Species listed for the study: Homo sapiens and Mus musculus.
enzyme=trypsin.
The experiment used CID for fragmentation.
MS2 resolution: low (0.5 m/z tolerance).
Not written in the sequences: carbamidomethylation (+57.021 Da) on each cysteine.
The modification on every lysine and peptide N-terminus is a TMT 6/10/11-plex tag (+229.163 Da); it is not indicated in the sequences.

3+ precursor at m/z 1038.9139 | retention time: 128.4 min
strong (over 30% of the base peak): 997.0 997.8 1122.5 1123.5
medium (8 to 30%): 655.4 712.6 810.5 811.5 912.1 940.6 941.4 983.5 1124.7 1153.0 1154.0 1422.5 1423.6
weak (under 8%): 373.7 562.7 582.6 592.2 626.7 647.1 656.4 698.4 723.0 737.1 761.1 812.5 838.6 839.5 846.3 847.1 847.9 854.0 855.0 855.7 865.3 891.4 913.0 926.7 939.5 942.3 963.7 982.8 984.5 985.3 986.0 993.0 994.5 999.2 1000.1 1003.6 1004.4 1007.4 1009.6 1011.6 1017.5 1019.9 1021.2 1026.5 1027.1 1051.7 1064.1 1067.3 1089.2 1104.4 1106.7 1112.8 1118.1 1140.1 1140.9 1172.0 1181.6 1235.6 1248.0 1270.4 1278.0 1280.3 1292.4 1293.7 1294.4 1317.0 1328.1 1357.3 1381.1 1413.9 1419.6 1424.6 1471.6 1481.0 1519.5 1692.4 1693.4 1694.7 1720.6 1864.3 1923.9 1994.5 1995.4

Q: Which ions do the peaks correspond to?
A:
- y(8), 810.5
- y(12), 1122.5
- y(15)^2+, 712.6
- b(8), 983.5
- b(10), 1181.6
- b(12)^2+, 655.4
- b(13), 1422.5
- b(17)^2+, 912.1
- b(18)^2+, 940.6
- b(19)^2+, 997.0
- b(21)^2+, 1089.2
- b(23)^2+, 1153.0
- b(27)^2+, 1328.1
- y(11)-H2O, 1007.4
- y(8) 13C, 811.5
- b(8) 13C, 984.5
- y(12) 13C, 1123.5

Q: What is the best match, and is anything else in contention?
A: RPASTAGLPTAGLPTAMGLPSGAPPGVATIR - secure

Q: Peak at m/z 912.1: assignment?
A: m/z 912.1 is identified as b(17)^2+, representing the first 17 residues (RPASTAGLPTAGLPTAM), charge 2+.

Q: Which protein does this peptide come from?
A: Protein MTSS 2 (Mtss2, Q6P9S0, Mus musculus), residues 498 to 528.

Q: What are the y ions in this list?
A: y8, y12 and y15.